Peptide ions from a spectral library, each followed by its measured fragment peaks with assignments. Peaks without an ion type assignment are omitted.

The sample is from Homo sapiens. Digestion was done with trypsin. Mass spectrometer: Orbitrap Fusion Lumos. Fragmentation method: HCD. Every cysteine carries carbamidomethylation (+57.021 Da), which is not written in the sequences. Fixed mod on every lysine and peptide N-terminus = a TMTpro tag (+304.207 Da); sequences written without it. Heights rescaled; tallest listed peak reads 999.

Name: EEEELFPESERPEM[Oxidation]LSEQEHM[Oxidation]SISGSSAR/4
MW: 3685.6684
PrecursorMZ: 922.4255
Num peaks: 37
110.07 544 immonium H
120.08 400 immonium F
175.12 216 y1
434.26 156 b1
477.24 199 y5
492.75 210 y10-CH4SO(2+)
524.75 272 y10(2+)
563.30 115 b2
564.27 615 y6
677.36 365 y7
692.34 171 b3
764.39 999 y8
821.38 780 b4
840.41 146 b11(2+)
840.91 187 b11(2+) isotope
847.43 784 y9-CH4SO
911.42 476 y9
918.17 176 p-NH3(4+)
918.42 313 p-NH3(4+) isotope
918.67 217 p-NH3(4+) 2nd isotope
926.09 96 b20(3+)
926.42 225 b20(3+) isotope
934.47 815 b5
953.45 80 b13(2+)
953.96 120 b13(2+) isotope
972.44 120 y18-CH4SO(2+)
984.48 210 y10-CH4SO
1004.45 87 y18(2+)
1048.48 199 y10
1081.54 528 b6
1113.53 89 y11-CH4SO
1177.53 92 y11
1191.55 116 b17(2+)
1192.05 260 b17(2+) isotope
1255.58 103 b18(2+)
1320.10 134 b19(2+)
1320.60 359 b19(2+) isotope
Confidence: almost certain, 99%

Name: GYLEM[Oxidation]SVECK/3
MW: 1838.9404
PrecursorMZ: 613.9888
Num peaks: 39
136.08 81 immonium Y
159.11 128 int(SV-CO)
169.10 23 int(SV-H2O)
187.11 20 int(SV)
201.12 35 int(VE-CO)
207.08 29 int(M[Oxidation]S-CO)
217.06 204 int(M[Oxidation]S-H2O)
229.12 20 int(VE)
235.07 75 int(M[Oxidation]S)
243.13 20 int(LE)
259.07 93 int(EM[Oxidation]-H2O)
277.08 193 int(EM[Oxidation])
297.67 19 y2-NH3(2+)
305.21 139 cleaved tag
306.18 93 y2(2+)
334.14 19 int(M[Oxidation]SV)
361.69 31 y3-H2O(2+)
362.24 103 b1
372.16 19 int(LEM[Oxidation]-H2O)
390.17 45 int(LEM[Oxidation])
451.32 683 y1
497.30 106 a2
525.30 699 b2
594.32 19 y2-NH3
610.39 136 a3
611.35 635 y2
638.38 869 b3
722.38 214 y3-H2O
739.43 62 a4
740.39 772 y3
767.43 999 b4
839.46 82 y4
850.46 68 b5-CH4SO
914.46 127 b5
926.49 82 y5
937.49 46 b6-CH4SO
973.50 30 a6
983.48 183 b6-H2O
1001.49 135 b6
Confidence: almost certain, 99%

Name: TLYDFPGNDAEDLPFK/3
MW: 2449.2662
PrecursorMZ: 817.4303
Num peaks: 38
120.08 89 immonium F
136.08 28 immonium Y
217.13 80 int(FP-CO)
227.07 16 int(ED-H2O)
230.08 12 int(ND)
245.08 19 int(ED)
245.13 15 int(FP)
269.12 66 int(PGN)
279.10 11 int(YD)
301.11 11 int(NDA)
305.21 41 cleaved tag
316.11 36 int(DAE)
348.22 179 y3(2+)
384.15 273 int(PGND)
406.26 74 b1
431.14 13 int(DAED)
451.32 311 y1
455.19 56 int(PGNDA)
501.33 17 b2-H2O
519.35 117 b2
584.23 57 int(PGNDAE)
598.39 222 y2
654.41 20 a3
677.43 14 y3-H2O
682.41 122 b3
695.44 999 y3
797.44 738 b4
808.52 59 y4
916.51 145 a5
923.55 46 y5
926.49 27 b5-H2O
944.50 761 b5
1052.59 25 y6
1098.58 47 b7
1212.62 34 b8
1327.65 30 b9
1398.68 11 b10
1642.75 46 b12
Confidence: almost certain, 99%

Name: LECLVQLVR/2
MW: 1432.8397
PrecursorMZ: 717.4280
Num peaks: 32
158.09 119 y1-NH3
175.12 999 y1
257.16 219 y2-NH3
274.19 65 y2
305.21 212 cleaved tag
341.22 79 int(LVQ)
370.24 134 y3-NH3
387.27 144 y3
390.30 197 a1
403.16 112 int(ECL)
418.30 373 b1
501.25 70 int(CLVQ)
515.33 131 y4
547.34 321 b2
597.37 53 y5-NH3
614.40 149 y5
679.38 56 a3
707.37 568 b3
708.42 153 p-H2O(2+)
708.92 118 p-NH3(2+)
727.48 110 y6
792.46 106 a4
820.46 953 b4
887.51 740 y7
891.52 89 a5
919.52 824 b5
998.54 73 y8-H2O
1016.55 675 y8
1019.59 66 a6
1047.58 659 b6
1132.68 50 a7
1160.67 295 b7
Confidence: almost certain, 99%